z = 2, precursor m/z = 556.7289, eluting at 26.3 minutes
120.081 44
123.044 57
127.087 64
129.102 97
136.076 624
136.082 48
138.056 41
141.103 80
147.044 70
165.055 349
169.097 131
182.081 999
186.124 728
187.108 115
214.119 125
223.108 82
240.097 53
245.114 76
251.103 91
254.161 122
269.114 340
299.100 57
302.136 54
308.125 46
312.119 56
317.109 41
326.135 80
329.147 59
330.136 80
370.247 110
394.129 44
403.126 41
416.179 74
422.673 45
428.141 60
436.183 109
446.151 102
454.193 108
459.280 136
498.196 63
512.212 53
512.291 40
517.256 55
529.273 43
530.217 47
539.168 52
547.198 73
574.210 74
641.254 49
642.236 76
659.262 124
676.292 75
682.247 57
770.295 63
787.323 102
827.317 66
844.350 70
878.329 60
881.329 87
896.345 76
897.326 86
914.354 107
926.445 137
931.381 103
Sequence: NVDSNEQGSY
Certainty: almost certain
Precursor mass error: +1.3 ppm
Bonds covered: 8 of 9
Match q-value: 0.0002
From protein: DNA damage-binding protein 1 (DDB1, Q16531)
Residues: 337-346
Precursor neutral mass: 1111.443 Da
Ion assignments:
ion	m/z
y1	182.081
a2	186.124
imm(Y)	136.076
y2	269.114
b2	214.119
b6	659.262
y4-H2O	436.183
y4	454.193
b9-NH3	914.354
b9	931.381
b7	787.323
int DSNE	446.151
y2-H2O	251.103
y8-H2O	881.329
y3	326.135
b6-NH3	642.236
b4	416.179
b8	844.350
b8-NH3	827.317
b7-NH3	770.295
b3	329.147
int DSN-H2O	299.100
b3-NH3	312.119
int VDS	302.136
b5-H2O	512.212
b6-H2O	641.254
b5	530.217
y3-H2O	308.125
int DSN	317.109

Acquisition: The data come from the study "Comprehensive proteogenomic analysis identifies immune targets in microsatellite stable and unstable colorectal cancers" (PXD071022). Biological source: Homo sapiens. Sample details: material: primary tumor tissue (large intestine); clinical group: mucinous adenocarcinoma; extract: HLA class I peptides (W6/32 immunoprecipitation). Prep note: protease digestion skipped. Instrument used: Orbitrap Ascend.